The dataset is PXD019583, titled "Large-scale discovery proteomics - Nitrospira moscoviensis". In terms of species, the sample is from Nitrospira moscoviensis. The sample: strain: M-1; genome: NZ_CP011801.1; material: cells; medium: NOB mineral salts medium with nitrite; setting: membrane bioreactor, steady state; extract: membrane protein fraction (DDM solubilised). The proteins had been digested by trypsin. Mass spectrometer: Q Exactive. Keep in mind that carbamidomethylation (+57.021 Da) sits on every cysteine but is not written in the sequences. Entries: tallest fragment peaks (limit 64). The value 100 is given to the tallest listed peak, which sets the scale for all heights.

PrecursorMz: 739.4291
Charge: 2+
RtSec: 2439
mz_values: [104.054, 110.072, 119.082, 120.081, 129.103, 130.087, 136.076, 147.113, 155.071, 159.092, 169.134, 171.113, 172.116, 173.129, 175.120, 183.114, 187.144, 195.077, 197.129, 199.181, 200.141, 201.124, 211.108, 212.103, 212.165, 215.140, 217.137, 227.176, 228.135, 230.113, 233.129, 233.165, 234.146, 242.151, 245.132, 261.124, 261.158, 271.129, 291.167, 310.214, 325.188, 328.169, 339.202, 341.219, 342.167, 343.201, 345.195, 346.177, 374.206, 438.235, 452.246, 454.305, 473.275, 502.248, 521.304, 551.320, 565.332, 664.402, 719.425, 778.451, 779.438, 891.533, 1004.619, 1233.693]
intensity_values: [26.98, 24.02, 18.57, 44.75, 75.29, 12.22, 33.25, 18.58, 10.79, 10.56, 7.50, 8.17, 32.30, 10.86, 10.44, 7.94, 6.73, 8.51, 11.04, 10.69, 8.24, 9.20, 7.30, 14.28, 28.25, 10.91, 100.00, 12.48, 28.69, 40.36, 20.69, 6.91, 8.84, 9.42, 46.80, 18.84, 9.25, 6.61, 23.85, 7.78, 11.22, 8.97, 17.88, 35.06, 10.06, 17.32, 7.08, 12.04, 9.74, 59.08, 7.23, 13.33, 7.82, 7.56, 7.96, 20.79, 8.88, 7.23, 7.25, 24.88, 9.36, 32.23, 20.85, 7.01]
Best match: MLTQLLNLIFGSK
Probability: 99%
Mass error: +4.2 ppm
Species: Nitrospira moscoviensis
Neutral mass: 1476.844 Da
Order not shown by the fragments: M1-L2
Interpreted peaks:
| m/z | ion |
|---|---|
| 217.137 | a2 |
| 129.103 | y1-H2O |
| 438.235 | y4 |
| 245.132 | b2 |
| 120.081 | F immonium |
| 341.219 | LLN internal |
| 891.533 | y8 |
| 104.054 | M immonium |
| 778.451 | y7 |
| 291.167 | y3 |
| 1004.619 | y9 |
| 551.320 | y5 |
| 147.113 | y1 |
| 343.201 | LTQ internal |
| 454.305 | LLNL internal |
| 130.087 | y1-NH3 |
| 346.177 | b3 |
| 325.188 | LTQ-H2O internal |
| 328.169 | b3-H2O |
| 234.146 | y2 |
| 664.402 | y6 |